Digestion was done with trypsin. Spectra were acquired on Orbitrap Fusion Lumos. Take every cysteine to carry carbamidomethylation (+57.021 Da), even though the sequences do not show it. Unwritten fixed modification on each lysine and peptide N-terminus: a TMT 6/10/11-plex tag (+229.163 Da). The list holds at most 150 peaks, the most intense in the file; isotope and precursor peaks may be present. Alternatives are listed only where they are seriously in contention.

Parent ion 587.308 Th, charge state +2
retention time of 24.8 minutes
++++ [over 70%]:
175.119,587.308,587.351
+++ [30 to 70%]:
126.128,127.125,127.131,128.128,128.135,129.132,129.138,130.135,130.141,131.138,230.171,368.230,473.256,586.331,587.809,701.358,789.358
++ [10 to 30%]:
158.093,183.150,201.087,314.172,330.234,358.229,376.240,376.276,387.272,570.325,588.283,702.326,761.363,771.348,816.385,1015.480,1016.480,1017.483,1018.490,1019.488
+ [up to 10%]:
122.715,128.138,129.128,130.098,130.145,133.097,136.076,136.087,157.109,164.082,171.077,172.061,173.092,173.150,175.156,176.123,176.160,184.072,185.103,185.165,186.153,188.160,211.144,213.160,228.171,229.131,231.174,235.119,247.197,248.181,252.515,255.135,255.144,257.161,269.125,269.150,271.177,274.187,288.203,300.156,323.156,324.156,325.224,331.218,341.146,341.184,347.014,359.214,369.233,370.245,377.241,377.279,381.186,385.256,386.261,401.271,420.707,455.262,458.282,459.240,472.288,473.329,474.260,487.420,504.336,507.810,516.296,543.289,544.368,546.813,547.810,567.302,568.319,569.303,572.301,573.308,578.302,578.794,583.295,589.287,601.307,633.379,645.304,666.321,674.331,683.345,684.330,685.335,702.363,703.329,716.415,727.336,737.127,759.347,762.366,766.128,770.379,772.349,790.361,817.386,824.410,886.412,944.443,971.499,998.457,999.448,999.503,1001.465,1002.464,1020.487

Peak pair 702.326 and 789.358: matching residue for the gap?
It works out to 87.032, which fits serine (S) (residue mass 87.032).

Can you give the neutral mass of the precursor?
In daltons, 1172.601, from (m/z − 1.00728) × 2.

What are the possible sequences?
QDDGGSPIR (99%)

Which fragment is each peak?
reporter ion at 126.128, reporter ion at 127.125, reporter ion at 127.131, reporter ion at 128.128, reporter ion at 128.135, reporter ion at 128.138, reporter ion at 129.128, reporter ion at 129.132, reporter ion at 129.138, reporter ion at 130.135, reporter ion at 130.141, reporter ion at 130.145, reporter ion at 131.138, y1-H2O at 157.109, y1-NH3 at 158.093, y1 at 175.119, y1 iso1 at 176.123, internal PI-CO at 183.150, internal PI at 211.144, cleaved tag at 230.171, cleaved tag iso1 at 231.174, y2-NH3 at 271.177, y2 at 288.203, a1 at 330.234, b1 at 358.229, y3-NH3 at 368.230, y3-NH3 iso1 at 369.233, y3 at 385.256, y3 iso1 at 386.261, y4-NH3 at 455.262, y4 at 472.288, b2 at 473.256, b2 iso1 at 474.260, y6-H2O at 568.319, y6-NH3 at 569.303, p-H2O++ at 578.302, p-NH3++ at 578.794, p++ at 587.308, p++ iso1 at 587.809, b4 at 645.304, a5 at 674.331, y7-H2O at 683.345, y7-NH3 at 684.330, y7-NH3 iso1 at 685.335, y7 at 701.358, b5 at 702.326, y7 iso1 at 702.363, b5 iso1 at 703.329, a6 at 761.363, a6 iso1 at 762.366, b6-H2O at 771.348, b6-H2O iso1 at 772.349, b6 at 789.358, b6 iso1 at 790.361, y8 at 816.385, y8 iso1 at 817.386, b7 at 886.412, a8 at 971.499, b8 at 999.503

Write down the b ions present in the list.
b1, b2, b4, b5, b6, b7 and b8.